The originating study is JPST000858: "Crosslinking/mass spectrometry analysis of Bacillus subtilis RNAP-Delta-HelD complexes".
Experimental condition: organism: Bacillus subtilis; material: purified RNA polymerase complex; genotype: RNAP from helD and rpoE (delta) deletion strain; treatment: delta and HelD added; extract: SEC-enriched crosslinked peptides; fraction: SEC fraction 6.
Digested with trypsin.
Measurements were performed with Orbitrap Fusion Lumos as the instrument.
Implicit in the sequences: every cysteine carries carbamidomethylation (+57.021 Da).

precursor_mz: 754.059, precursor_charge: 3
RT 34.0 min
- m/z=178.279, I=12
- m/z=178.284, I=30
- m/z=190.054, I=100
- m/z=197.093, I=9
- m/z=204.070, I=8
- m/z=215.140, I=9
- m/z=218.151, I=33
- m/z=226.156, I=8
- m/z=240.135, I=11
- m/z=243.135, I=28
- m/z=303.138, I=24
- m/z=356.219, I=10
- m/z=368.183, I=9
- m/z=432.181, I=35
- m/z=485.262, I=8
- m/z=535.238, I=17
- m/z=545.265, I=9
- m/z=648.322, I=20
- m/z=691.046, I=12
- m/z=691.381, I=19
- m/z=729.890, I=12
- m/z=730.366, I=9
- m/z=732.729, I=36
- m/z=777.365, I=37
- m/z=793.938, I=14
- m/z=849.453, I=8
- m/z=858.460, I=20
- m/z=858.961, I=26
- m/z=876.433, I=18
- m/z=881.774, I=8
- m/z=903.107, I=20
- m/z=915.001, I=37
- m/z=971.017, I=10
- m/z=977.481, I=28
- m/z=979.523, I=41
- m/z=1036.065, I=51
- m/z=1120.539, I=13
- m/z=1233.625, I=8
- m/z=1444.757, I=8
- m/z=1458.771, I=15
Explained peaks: 218.151 -> y2 +AK, 1120.539 -> y10, 1233.625 -> y11 +I, 1458.771 -> y13 +PK, 729.890 -> y13^2+, 793.938 -> y14^2+ +K, 858.460 -> y15^2+ +E, 915.001 -> y16^2+ +I, 979.523 -> y17^2+ +E, 1036.065 -> y18^2+ +I, 691.046 -> y18^3+, 190.054 -> b1 +[Acetyl]-M[Oxidation], 303.138 -> b2 +I, 432.181 -> b3 +E, 545.265 -> b4 +I, 849.453 -> y15-H2O^2+, 971.017 -> y17-NH3^2+, 368.183 -> b3-CH4SO, 732.729 -> p-CH4SO^3+, 215.140 -> IE-CO internal, 226.156 -> KP internal, 243.135 -> IE internal, 356.219 -> IEI internal, 485.262 -> IEIE internal, 691.381 -> y18^3+ M+1, 858.961 -> y15^2+ M+1
Ranked matches:
1. [Acetyl]-M[Oxidation]IEIEKPKIETVELSEDAK	very high, 99%
Modifications: acetylation on the N-terminus and oxidation on M1
Calculated monoisotopic mass: 2259.1556 Da
Bonds covered: 9 of 18
Precursor neutral mass: 2259.155 Da
Order taken from the database: P7-K8, E10-D17, A18-K19